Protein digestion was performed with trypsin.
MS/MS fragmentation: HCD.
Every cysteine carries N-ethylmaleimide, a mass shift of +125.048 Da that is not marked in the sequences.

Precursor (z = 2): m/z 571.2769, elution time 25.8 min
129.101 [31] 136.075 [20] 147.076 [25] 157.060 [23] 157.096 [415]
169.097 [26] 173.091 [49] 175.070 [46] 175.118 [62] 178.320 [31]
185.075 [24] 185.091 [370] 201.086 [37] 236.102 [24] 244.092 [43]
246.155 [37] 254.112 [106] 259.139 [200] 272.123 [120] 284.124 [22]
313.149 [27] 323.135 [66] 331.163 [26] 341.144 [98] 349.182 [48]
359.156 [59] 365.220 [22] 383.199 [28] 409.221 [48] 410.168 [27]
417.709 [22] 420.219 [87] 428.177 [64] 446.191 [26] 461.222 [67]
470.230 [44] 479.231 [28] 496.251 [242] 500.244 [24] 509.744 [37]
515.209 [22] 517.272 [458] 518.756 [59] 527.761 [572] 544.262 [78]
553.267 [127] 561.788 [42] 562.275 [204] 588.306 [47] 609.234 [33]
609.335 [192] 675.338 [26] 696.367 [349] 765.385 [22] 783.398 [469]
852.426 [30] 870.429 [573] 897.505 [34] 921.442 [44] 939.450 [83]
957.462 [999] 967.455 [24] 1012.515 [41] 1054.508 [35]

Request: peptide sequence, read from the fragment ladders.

With a charge of 2+, the precursor at m/z 571.2769 amounts to 1140.539 Da as a neutral molecule.

y fragments, read from the C-terminus, starting with one water and one proton (19.018):
y1 175.118: +156.100 = R
y2 246.155: +71.037 = A
y3 409.221: +163.066 = Y
y4 496.251: +87.030 = S
y5 609.335: +113.084 = L/I
y6 696.367: +87.032 = S
y7 783.398: +87.031 = S
y8 870.429: +87.031 = S
y9 957.462: +87.033 = S
y10 1054.508: +97.046 = P
Last y ion to whole peptide (MH+): 87.04 = S

Starting from a proton (1.007), the b series reads from the N-terminus:
b2 185.091: +184.084 = possibly P + S
b3 272.123: +87.032 = S
b4 359.156: +87.033 = S
b5 446.191: +87.035 = S

The peptide that matches is SPSSSSLSYAR, with a calculated mass of 1140.541 Da. Telling L from I takes more than these masses.

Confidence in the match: confident, 99%
Assignments: Imm-Y (136.075) | internal SS-28 (147.076) | internal SS-18 (157.060) | a2 (157.096) | internal SS (175.070) | y1 (175.118) | b2 (185.091) | y2 (246.155) | b3-18 (254.112) | b3 (272.123) | a4 (331.163) | b4-18 (341.144) | b4 (359.156) | y7-18^2+ (383.199) | y3 (409.221) | b5-18 (428.177) | b5 (446.191) | y9-18^2+ (470.230) | y9^2+ (479.231) | y4 (496.251) | b6-18 (515.209) | y10-18^2+ (518.756) | y10^2+ (527.761) | prec-18^2+ (562.275) | y5 (609.335) | y6 (696.367) | y7-18 (765.385) | y7 (783.398) | y8-18 (852.426) | y8 (870.429) | y9-18 (939.450) | y9 (957.462) | y10 (1054.508)